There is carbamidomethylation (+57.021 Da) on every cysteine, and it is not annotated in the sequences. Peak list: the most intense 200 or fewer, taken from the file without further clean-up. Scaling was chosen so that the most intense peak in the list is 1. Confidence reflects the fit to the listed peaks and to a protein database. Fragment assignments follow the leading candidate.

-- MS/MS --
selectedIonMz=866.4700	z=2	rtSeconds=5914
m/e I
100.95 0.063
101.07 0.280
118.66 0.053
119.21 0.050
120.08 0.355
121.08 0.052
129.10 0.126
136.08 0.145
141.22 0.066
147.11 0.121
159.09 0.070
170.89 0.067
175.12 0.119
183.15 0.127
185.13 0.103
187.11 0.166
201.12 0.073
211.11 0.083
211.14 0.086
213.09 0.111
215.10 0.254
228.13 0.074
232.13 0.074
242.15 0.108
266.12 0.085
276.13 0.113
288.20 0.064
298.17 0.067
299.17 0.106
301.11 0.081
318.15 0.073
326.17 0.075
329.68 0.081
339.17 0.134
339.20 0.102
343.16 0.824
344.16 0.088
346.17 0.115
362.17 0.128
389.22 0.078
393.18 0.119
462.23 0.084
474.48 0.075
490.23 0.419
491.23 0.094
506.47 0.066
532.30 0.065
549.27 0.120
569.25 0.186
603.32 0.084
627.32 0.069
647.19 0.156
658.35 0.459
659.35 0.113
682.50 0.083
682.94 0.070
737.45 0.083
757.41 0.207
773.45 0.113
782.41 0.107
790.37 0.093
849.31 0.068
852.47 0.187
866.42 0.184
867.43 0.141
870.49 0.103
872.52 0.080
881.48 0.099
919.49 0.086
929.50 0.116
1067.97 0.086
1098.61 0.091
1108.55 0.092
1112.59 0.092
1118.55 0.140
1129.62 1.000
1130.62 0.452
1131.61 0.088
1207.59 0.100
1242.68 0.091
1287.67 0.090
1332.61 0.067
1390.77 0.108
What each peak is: 101.07: immonium Q; 120.08: immonium F; 121.08: immonium F isotope; 129.10: y1-H2O; 147.11: y1; 187.11: a2; 215.10: b2; 298.17: internal PIS; 343.16: b3; 344.16: b3 isotope; 389.22: internal QFL; 393.18: y3; 462.23: a4; 490.23: b4; 491.23: b4 isotope; 549.27: y5; 919.49: y9; 1112.59: y11-NH3; 1129.62: y11; 1130.62: y11 isotope
Ranking:
1. DVQFLPISGLLGVN[+0.9840]MK, 0.90
Modified residues: deamidation on N14 | Monoisotopic mass: 1730.9277 Da | Mass error: -1.3 ppm | Bond coverage: 8 of 15 | Precursor neutral mass: 1730.925 Da | Order not shown by the fragments: D1-V2, P6-I7, S8-L11, G12-V13, N14-M15

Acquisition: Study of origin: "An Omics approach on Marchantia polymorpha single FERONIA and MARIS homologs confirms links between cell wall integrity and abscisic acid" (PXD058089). Taxonomy: Marchantia polymorpha. Conditions of this sample: run type: fraction series; material: thallus with rhizoids; pooled conditions: Tak-1, Tak-2, Mpfer-1, Mpmri-1; extract: strong cation exchange fractionation; fraction: SCX fraction 6. The proteins had been digested by trypsin. The instrument was Q Exactive Plus, and the fragmentation method was HCD.